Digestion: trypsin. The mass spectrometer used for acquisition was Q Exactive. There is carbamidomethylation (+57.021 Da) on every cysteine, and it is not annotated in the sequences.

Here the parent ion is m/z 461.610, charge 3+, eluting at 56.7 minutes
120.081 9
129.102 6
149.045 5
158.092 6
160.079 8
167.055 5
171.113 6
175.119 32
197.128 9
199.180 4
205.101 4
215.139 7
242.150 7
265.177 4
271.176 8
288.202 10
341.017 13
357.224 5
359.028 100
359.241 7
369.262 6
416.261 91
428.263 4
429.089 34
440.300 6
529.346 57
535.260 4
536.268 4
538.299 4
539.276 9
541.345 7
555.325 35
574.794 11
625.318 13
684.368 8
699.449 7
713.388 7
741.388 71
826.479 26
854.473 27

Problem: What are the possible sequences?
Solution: RVIADEGLLGALR (prob. 99%)

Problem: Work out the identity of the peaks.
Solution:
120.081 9 b2-NH3++
129.102 6 unassigned
149.045 5 unassigned
158.092 6 y1-NH3+
160.079 8 unassigned
167.055 5 unassigned
171.113 6 internal GL
175.119 32 y1+
197.128 9 unassigned
199.180 4 unassigned
205.101 4 unassigned
215.139 7 unassigned
242.150 7 internal LGA
265.177 4 y5++
271.176 8 y2-NH3+
288.202 10 y2+
341.017 13 unassigned
357.224 5 unassigned
359.028 100 unassigned
359.241 7 y3+
369.262 6 b3+
416.261 91 y4+
428.263 4 unassigned
429.089 34 unassigned
440.300 6 b4+
529.346 57 y5+
535.260 4 unassigned
536.268 4 unassigned
538.299 4 b5-NH3+
539.276 9 unassigned
541.345 7 unassigned
555.325 35 b5+
574.794 11 unassigned
625.318 13 unassigned
684.368 8 b6+
699.449 7 y7+
713.388 7 a7+
741.388 71 b7+
826.479 26 a8+
854.473 27 b8+